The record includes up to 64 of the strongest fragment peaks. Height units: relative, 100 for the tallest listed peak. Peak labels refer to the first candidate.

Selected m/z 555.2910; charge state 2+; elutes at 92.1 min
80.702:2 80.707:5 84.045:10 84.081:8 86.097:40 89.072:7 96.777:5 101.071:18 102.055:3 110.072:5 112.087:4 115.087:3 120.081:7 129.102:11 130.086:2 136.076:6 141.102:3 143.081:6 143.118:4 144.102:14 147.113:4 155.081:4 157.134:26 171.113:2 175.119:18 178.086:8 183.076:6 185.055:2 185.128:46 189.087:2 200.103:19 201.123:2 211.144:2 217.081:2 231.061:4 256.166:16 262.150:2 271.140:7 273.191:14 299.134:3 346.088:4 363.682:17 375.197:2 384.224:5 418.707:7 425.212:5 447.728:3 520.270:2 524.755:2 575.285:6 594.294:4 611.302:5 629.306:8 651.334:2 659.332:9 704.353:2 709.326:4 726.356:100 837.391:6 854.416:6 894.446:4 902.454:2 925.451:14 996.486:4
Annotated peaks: 84.045 Q-NH3 immonium; 86.097 L/I immonium; 101.071 Q immonium; 112.087 R-NH3 immonium; 115.087 internal-AA-CO; 120.081 F immonium; 136.076 Y immonium; 143.081 internal-AA; 155.081 internal-PG; 157.134 a2; 175.119 y1; 185.128 b2; 200.103 internal-AQ; 256.166 b3; 262.150 y2; 271.140 internal-AAQ; 363.682 y6^2; 384.224 b4; 418.707 y7-H2O^2; 425.212 y3; 629.306 y5; 709.326 y6-NH3; 726.356 y6; 837.391 y7-NH3; 854.416 y7; 925.451 y8; 996.486 y9
Proposed sequence: LAAQPGFYSR
P(correct): 99%
Theoretical neutral mass: 1108.5665 Da
Precursor error: +0.8 ppm
Intensity explained: 71%
Backbone bonds with an ion: 8 of 9
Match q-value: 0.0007
Measured neutral mass: 1108.567 Da

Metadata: The protein sample was treated with trypsin for digestion. The instrument was Q Exactive, and the fragmentation method was HCD.